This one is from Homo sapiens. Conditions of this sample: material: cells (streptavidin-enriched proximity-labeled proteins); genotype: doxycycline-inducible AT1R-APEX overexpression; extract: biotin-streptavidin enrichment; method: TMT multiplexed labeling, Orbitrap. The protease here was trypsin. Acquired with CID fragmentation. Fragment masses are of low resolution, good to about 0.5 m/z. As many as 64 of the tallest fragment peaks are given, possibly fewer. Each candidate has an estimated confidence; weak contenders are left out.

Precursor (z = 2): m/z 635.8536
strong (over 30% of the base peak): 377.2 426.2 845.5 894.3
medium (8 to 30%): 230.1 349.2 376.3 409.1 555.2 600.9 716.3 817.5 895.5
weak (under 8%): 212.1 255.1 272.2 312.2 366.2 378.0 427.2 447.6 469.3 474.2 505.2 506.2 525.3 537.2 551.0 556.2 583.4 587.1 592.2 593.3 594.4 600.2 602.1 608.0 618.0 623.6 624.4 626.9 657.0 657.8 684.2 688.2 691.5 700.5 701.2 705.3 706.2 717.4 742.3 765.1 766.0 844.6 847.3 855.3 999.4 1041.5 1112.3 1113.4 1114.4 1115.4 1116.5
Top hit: (+229.16)-FPLEEPGPR
Confidence: very strong
PTMs: a TMT 6/10/11-plex tag on the N-terminus
Precursor mass error: +0.5 ppm
Matched intensity: 74%
Backbone bonds with an ion: 5 of 8
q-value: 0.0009
Protein: Protein PRRC2A (PRRC2A, P48634)
Protein positions: 854-862
Organism: Homo sapiens
Measured neutral mass: 1269.693 Da
Labelled peaks:
- 255.1: y2-17
- 272.2: y2
- 349.2: a1
- 377.2: b1
- 378.0: b1 iso1
- 409.1: y4-17
- 426.2: y4
- 427.2: y4 iso1
- 537.2: y5-18
- 555.2: y5
- 556.2: y5 iso1
- 587.1: b3
- 626.9: precursor-18(2+)
- 716.3: b4
- 717.4: b4 iso1
- 817.5: a5
- 845.5: b5
- 894.3: y8
- 895.5: y8 iso1
- 999.4: b7